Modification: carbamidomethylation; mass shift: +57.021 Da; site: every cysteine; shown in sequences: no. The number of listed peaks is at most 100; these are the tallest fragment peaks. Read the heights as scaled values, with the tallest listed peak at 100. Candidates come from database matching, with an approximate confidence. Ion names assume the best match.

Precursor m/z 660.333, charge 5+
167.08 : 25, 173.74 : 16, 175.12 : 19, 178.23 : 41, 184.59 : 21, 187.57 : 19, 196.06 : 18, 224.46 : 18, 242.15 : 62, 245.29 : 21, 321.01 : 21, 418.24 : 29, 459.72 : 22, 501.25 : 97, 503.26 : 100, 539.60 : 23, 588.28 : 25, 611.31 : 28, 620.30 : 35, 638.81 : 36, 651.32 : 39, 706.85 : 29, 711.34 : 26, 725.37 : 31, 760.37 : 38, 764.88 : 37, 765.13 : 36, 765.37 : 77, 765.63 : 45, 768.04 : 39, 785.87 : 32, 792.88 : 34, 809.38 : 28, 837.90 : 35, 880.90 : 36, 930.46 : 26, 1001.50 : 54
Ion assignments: y_1 (175.12) | b_2 (242.15) | y_10^2 (501.25) | y_5 (503.26) | y_13^2 (638.81) | y_18^2 (880.90) | y_10 (1001.50)
Suggested sequence: IQAQQQATKPSKEVSGPNETSSPGSEKPSGSR (high, 90%)
Elemental formula: C135H225N43O53
Theoretical neutral mass: 3296.6233 Da
Intensity explained: 31%
Bond coverage: 6 of 31
Protein match: SRC kinase signaling inhibitor 1 (Srcin1, Q9QWI6)
Location: 1201-1232
Taxon: Mus musculus
Observed mass: 3296.629 Da
Stretches of unproven order: I1-Q2, A3-V14, S15-E19, T20-S22, P23-K27, P28-S31

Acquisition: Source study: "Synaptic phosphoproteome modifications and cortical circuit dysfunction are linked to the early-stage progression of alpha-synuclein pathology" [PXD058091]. Taxon: Mus musculus. The proteins had been digested by trypsin. Instrument: Orbitrap Fusion Lumos (fragmentation by HCD).